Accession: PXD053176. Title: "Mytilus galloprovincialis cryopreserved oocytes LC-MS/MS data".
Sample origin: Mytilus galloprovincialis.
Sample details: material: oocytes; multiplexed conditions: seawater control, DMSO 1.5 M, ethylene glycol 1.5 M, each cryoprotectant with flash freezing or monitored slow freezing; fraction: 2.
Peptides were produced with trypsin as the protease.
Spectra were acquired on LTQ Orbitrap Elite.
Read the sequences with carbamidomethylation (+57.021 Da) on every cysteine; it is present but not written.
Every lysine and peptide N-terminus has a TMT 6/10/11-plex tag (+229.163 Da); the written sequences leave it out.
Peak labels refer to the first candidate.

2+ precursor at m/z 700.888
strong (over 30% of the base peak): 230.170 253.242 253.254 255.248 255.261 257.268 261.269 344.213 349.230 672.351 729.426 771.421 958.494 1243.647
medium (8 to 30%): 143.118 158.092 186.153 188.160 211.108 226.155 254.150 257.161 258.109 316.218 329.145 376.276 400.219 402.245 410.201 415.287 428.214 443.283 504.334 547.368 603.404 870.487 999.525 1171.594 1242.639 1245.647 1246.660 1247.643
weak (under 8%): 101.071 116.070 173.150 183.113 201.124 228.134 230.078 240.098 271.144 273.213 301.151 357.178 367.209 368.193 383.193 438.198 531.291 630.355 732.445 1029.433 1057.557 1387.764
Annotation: 101.071 imm. Q, 158.092 y1-NH3+, 230.078 internal-GGD, 230.170 cleaved tag, 257.161 y2-NH3+, 316.218 a1+, 329.145 internal-VGGD, 344.213 b1+, 357.178 internal-VEQ, 402.245 y3+, 415.287 a2+, 443.283 b2+, 531.291 y4+, 630.355 y5+, 672.351 b5+, 729.426 y6+, 771.421 b6+, 870.487 b7+, 958.494 y9+, 999.525 b8+, 1057.557 y10+
Leading candidate: NVGGDVVEQVR, probability 99%
Mods: only the fixed ones
Molecular formula: C56[13C]4H102N17[15N]O20
Intensity explained: 38%
Bond coverage: 6 of 10
Order not fixed by the main ion series: G3-D5, Q9-R11